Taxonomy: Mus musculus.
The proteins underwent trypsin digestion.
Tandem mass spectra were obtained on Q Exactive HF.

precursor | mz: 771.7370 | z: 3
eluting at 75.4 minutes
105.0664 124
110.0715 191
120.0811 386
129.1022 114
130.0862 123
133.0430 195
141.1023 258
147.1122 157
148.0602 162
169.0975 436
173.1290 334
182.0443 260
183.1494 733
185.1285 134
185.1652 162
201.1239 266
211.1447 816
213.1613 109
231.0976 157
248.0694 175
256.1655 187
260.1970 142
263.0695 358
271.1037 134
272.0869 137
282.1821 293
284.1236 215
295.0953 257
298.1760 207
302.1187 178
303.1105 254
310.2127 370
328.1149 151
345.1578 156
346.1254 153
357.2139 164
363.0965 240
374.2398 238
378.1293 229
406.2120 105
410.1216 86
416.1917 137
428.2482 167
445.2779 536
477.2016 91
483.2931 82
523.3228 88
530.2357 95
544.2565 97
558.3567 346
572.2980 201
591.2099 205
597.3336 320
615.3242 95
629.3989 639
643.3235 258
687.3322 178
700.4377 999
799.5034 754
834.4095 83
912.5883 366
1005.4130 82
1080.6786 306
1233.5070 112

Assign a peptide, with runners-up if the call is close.
LAC(+57.02)AAGVSC(+57.02)DIDPALVAAIANLK (confidence 99%)

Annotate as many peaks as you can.
- 129.1022: y1-H2O
- 130.0862: y1-NH3
- 133.0430: immonium C(cam)
- 147.1122: y1
- 185.1285: b2
- 256.1655: int(AAI)
- 260.1970: y2
- 282.1821: int(PAL)
- 284.1236: int(DPA)
- 303.1105: int(AC(+57.02)A)
- 345.1578: b3
- 357.2139: y3-NH3
- 363.0965: int(SC(+57.02)D)
- 374.2398: y3
- 416.1917: b4
- 428.2482: y4-NH3
- 445.2779: y4
- 523.3228: int(PALVAA)
- 544.2565: b6
- 558.3567: y5
- 615.3242: a7
- 629.3989: y6
- 643.3235: b7
- 700.4377: y7
- 799.5034: y8
- 912.5883: y9
- 1005.4130: b10
- 1080.6786: y11

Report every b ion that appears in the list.
b2, b3, b4, b6, b7 and b10.

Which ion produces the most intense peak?
The peak at m/z 700.4377 is the ion y7, which here means the last 7 residues (AAIANLK), charge 1+.